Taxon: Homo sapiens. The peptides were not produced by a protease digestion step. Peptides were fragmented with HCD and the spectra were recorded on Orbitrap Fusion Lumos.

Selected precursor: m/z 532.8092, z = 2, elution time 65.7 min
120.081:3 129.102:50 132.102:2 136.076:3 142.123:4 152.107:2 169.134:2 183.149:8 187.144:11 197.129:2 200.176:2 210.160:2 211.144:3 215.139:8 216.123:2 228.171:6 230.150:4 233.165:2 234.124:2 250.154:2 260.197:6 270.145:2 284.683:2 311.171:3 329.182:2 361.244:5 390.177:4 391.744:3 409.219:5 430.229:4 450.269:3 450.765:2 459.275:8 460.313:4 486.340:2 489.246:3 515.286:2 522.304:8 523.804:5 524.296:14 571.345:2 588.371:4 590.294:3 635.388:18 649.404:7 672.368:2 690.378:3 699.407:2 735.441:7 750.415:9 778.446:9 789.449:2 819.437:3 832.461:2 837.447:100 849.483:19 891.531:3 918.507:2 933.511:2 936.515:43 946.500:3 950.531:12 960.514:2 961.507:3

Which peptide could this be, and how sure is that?
KVSDLISRF
Est. probability: 99%

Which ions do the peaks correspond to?
409.219 [y(3)+], 522.304 [y(4)+], 635.388 [y(5)+], 750.415 [y(6)+], 837.447 [y(7)+], 936.515 [y(8)+], 228.171 [b(2)+], 430.229 [b(4)+], 450.269 [b(8)++], 819.437 [y(7)-H2O+], 918.507 [y(8)-H2O+], 210.160 [b(2)-H2O+], 211.144 [b(2)-NH3+], 200.176 [a(2)+], 523.804 [prec-H2O++], 524.296 [prec-NH3++], 120.081 [imm(F)]
Likely interfering peptide: LTNFQVTKL/2 at m/z 532.31, with 132.102 [y(1)+], 215.139 [b(2)+], 260.197 [y(2)+], 329.182 [b(3)+], 361.244 [y(3)+], 460.313 [y(4)+], 588.371 [y(5)+], 735.441 [y(6)+], 849.483 [y(7)+], 950.531 [y(8)+]